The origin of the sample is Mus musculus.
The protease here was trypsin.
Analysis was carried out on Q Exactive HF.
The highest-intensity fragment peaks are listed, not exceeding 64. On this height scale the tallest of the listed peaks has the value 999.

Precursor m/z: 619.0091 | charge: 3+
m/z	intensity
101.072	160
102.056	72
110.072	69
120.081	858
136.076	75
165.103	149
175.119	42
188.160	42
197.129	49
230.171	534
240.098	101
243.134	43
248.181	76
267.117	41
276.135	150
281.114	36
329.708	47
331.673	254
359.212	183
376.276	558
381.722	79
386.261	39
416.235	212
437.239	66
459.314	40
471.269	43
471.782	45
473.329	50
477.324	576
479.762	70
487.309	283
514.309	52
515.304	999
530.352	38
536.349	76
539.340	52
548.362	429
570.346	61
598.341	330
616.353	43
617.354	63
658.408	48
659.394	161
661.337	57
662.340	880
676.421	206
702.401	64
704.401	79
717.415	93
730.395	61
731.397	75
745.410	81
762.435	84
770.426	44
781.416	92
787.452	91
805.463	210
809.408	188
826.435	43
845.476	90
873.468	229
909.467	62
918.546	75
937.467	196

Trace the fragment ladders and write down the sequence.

Precursor m/z = 619.0091, charge = 3+, neutral mass = 1854.005 Da.

y ions: C-terminus first, starting mass water plus a proton (19.018):
y1 376.276: +357.258 = K(+229.16)
y2 477.324: +101.048 = T
y3 548.362: +71.038 = A
y4 676.421: +128.059 = Q
y5 805.463: +129.042 = E
y6 918.546: +113.083 = L/I
Last y ion to MH+: 936.47 = a gap of unknown composition

Stepping through the b ions from the N-terminus, beginning from a proton (1.007):
b1 359.212: +358.205 = E with the terminal +229.16
b2 416.235: +57.023 = G
b3 515.304: +99.069 = V
b4 662.340: +147.036 = M(+15.99)
b5 809.408: +147.068 = F
b6 937.467: +128.059 = Q

Sequence matched: [+229.1629]-EGVM[+15.9949]FQIEQATK[+229.1629] (theoretical mass 1853.996 Da). Telling L from I takes more than these masses.

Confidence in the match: confident
Identified fragments:
Imm-Q: 101.07
Imm-E: 102.06
Imm-F: 120.08
cleaved tag: 230.17
internal IE: 243.13
internal FQ: 276.14
y4-H2O++: 329.71
b1: 359.21
y1: 376.28
b2: 416.24
y2-H2O: 459.31
y2: 477.32
a3: 487.31
b3: 515.30
y3-H2O: 530.35
y3: 548.36
b4-CH4SO: 598.34
y4-H2O: 658.41
y4-NH3: 659.39
b4: 662.34
y4: 676.42
b5-CH4SO: 745.41
a5: 781.42
y5-H2O: 787.45
y5: 805.46
b5: 809.41
b6-CH4SO: 873.47
a6: 909.47
y6: 918.55
b6: 937.47